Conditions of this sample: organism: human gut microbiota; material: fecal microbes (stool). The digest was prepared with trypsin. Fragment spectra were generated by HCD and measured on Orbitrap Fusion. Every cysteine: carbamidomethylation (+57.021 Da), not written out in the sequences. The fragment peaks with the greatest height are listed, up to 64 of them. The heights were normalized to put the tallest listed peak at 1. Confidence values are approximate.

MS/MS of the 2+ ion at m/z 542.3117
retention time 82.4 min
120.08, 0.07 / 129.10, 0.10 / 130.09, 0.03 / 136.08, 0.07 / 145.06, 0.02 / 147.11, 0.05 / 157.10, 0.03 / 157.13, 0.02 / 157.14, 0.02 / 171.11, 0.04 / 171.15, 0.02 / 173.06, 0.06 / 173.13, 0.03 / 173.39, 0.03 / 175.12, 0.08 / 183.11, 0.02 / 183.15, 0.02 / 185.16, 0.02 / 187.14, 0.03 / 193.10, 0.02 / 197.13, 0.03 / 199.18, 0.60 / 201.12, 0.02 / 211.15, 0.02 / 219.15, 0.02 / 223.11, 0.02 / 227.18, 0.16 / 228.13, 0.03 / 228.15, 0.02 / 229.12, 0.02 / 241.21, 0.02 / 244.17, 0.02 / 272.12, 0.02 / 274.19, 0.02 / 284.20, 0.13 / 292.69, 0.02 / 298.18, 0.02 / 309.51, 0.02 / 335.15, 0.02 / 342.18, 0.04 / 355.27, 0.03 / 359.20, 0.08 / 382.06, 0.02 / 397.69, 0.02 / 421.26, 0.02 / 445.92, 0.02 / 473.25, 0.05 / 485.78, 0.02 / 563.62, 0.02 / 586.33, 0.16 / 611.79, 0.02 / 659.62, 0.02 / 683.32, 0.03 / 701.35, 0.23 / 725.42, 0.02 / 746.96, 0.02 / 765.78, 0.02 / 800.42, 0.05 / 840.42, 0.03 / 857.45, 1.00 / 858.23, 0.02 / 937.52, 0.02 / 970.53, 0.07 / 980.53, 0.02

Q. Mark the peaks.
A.
internal GV-CO 129.10
internal GV 157.10
internal IG 171.11
y(1) 175.12
a(2) 199.18
internal DL-CO 201.12
b(2) 227.18
internal LN 228.13
internal DL 229.12
internal GVD 272.12
b(3) 284.20
y(3)-NH3 342.18
y(3) 359.20
y(4) 473.25
y(5) 586.33
y(6) 701.35
b(7) 725.42
y(7) 800.42
y(8)-NH3 840.42
y(8) 857.45
y(9) 970.53

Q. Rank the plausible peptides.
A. IIGVDLNPSR, probability 99%